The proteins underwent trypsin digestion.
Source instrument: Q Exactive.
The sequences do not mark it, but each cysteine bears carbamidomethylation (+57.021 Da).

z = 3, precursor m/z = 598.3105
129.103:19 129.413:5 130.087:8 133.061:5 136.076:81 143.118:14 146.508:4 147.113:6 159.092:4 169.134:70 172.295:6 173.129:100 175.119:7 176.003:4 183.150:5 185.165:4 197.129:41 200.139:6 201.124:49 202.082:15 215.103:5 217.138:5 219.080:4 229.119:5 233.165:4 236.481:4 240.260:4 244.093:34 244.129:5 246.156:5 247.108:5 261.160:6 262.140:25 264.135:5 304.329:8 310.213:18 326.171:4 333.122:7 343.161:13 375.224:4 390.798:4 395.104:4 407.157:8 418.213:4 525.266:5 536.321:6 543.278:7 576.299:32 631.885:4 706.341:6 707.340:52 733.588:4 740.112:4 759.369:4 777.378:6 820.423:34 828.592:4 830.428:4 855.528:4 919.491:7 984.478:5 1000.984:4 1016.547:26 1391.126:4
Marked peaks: y1-H2O at 129.103, y1-NH3 at 130.087, imm. Y at 136.076, y1 at 147.113, PV-CO internal at 169.134, a2 at 173.129, PV internal at 197.129, b2 at 201.124, SN internal at 202.082, VD internal at 215.103, MS internal at 219.080, ID internal at 229.119, DQ internal at 244.093, y2-H2O at 244.129, y2 at 262.140, PVI internal at 310.213, MSN internal at 333.122, VDQ internal at 343.161, y3 at 375.224, DQY internal at 407.157, b5-H2O at 525.266, b5 at 543.278, y5 at 576.299, b6 at 706.341, y6 at 707.340, b7-H2O at 759.369, b7 at 777.378, y7 at 820.423, y8 at 919.491, y9 at 1016.547
Peptide matches: {"SLVDQYAPVIMSNIDK": "99%"}
Precursor mass error: +1.1 ppm
Intensity explained: 81%
Bond coverage: 11 of 15